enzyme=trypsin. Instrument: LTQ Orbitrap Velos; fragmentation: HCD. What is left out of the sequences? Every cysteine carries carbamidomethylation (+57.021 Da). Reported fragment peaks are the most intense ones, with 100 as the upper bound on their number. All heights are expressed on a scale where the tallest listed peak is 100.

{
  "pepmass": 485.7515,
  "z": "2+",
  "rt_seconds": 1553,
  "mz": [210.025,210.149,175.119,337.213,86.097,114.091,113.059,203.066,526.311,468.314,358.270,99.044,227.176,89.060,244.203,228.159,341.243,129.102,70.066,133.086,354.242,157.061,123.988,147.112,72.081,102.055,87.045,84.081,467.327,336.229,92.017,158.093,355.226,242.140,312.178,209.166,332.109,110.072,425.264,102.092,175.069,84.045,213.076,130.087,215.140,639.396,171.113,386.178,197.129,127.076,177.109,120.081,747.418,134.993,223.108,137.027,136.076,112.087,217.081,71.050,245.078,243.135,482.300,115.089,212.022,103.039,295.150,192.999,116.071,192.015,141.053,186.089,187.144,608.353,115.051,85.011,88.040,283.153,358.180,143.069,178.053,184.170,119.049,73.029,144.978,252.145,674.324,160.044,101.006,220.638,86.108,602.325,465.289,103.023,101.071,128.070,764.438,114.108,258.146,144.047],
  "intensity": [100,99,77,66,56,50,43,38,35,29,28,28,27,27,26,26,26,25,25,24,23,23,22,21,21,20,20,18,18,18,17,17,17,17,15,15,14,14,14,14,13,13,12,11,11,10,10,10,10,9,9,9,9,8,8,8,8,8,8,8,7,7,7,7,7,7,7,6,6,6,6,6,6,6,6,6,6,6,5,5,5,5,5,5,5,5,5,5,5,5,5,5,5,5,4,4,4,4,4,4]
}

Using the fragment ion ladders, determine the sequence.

Neutral precursor mass: 969.488 Da, from m/z 485.7515 at charge 2+.

Starting from water plus a proton (19.018), the y series reads from the C-terminus:
y1 175.119: +156.101 = R
y2 312.178: +137.059 = H
y3 425.264: +113.086 = L/I
y4 526.311: +101.047 = T
y5 639.396: +113.085 = L/I
Between the last y ion and the whole peptide (MH+): 331.10 = an unread stretch

b ions, from the N-terminus, starting at a proton (1.007):
b2 203.066: +202.059 = a gap consistent with A + M, or D + S
b3 332.109: +129.043 = E

Reading, N- to C-terminus: <202.059>ELTLHR (unresolved stretches are given as masses). L = Leu or Ile.

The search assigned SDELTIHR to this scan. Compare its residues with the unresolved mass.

202.059 Da is SD, whose residues add up to 202.059.
Calculated mass 969.488 Da; observed 969.488 Da.

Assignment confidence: 0.99
Peak labels: y1 175.119, y2 312.178, y3 425.264, y4 526.311, y5 639.396, b2 203.066, b3 332.109, y1-NH3 158.093, y2-NH3 295.150, a2 175.069, imm. E-H2O 84.045, imm. L/I 86.097, imm. D 88.040, imm. E 102.055, imm. H 110.072, imm. R-NH3 112.087